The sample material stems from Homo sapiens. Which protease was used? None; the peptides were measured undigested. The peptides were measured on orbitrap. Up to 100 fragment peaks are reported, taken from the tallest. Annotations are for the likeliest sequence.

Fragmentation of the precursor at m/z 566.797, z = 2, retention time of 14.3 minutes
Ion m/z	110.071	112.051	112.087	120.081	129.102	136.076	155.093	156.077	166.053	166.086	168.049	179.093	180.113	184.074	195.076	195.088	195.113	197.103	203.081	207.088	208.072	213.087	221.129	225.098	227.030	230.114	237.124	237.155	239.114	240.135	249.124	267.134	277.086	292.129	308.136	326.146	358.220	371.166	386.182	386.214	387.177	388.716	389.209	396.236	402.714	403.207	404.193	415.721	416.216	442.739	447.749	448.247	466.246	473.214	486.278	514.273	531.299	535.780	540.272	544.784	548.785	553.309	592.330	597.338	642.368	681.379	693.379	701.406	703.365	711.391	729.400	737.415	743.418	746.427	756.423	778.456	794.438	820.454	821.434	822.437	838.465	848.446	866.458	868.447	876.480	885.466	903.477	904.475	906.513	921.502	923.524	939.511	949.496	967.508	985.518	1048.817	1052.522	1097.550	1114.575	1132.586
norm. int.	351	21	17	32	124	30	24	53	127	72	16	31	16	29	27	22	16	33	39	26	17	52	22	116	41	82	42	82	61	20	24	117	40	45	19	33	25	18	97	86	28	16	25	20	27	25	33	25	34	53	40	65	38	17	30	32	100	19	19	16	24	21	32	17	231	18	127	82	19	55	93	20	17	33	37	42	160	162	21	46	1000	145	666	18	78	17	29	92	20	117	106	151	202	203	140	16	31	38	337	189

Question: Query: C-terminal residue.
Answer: Phenylalanine [F].

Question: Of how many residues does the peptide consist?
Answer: 9 residues long.

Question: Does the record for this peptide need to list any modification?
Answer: Nope.

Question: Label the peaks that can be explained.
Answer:
166.09	y1 +F
267.13	y2 +T
404.19	y3 +H
903.48	y7
230.11	b2 +TQ
386.21	b3 +R
514.27	b4 +Q
642.37	b5 +K
729.40	b6 +S
866.46	b7 +H
967.51	b8 +T
249.12	y2-H2O
386.18	y3-H2O
473.21	y4-H2O
885.47	y7-H2O
213.09	b2-NH3
711.39	b6-H2O
848.45	b7-H2O
949.50	b8-H2O
358.22	a3
486.28	a4
701.41	a6
838.47	a7
939.51	a8
1132.59	prec
308.14	internal-SHT-H2O
326.15	internal-SHT
110.07	imm H
112.09	imm R-NH3
120.08	imm F

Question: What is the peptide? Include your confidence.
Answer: TQRQKSHTF
Posterior probability: 0.99

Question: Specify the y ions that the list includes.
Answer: y1, y2, y3 and y7.

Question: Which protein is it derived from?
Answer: Nuclear receptor coactivator 3 (NCOA3, Q9Y6Q9), residues 187 to 195.

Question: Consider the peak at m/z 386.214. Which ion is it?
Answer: That peak, m/z 386.214, is b3: the first 3 residues (TQR), charge 1+.